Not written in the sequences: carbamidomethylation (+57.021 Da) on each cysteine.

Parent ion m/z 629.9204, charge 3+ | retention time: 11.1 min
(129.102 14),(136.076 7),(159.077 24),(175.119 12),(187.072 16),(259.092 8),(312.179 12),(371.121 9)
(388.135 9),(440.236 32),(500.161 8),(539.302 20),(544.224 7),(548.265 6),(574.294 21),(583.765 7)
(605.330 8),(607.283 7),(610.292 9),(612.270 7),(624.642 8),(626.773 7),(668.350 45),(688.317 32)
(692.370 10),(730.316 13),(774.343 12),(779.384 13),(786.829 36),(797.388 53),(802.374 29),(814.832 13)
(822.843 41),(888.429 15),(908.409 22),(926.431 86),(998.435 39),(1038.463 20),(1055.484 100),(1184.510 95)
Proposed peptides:
- DAEGDSEEEEEEVQHR (confident, 99%)
Modified residues: none
Theoretical neutral mass: 1886.7402 Da
Mass error: -0.5 ppm
Backbone bonds with an ion: 11 of 15
Protein match: Uncharacterized protein (PPAR00522_LOCUS5782, A0A7S0UQT8)
Precursor neutral mass: 1886.739 Da
Residues whose order the peaks leave open: D1-A2, G4-E7
Peak assignments: [(1055.48, "y8"), (1184.51, "y9"), (926.43, "y7"), (797.39, "y6"), (668.35, "y5"), (786.83, "y13++"), (440.24, "y3"), (159.08, "a2"), (908.41, "y7-H2O"), (539.30, "y4"), (1038.46, "y8-NH3"), (187.07, "b2"), (779.38, "y6-H2O"), (312.18, "y2"), (175.12, "y1"), (388.14, "EEE internal"), (259.09, "EE internal"), (583.77, "y9-H2O++")]

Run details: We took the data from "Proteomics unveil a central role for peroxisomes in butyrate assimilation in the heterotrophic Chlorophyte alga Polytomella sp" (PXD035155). The sample was taken from Polytomella sp. SAG 198.80. Recorded for this sample: strain: SAG 198.80; material: cells; medium: HBP medium with butyrate (1 gC/L); time: exponential growth phase. Digestion enzyme: trypsin. Measurements were performed with Q Exactive HF as the instrument.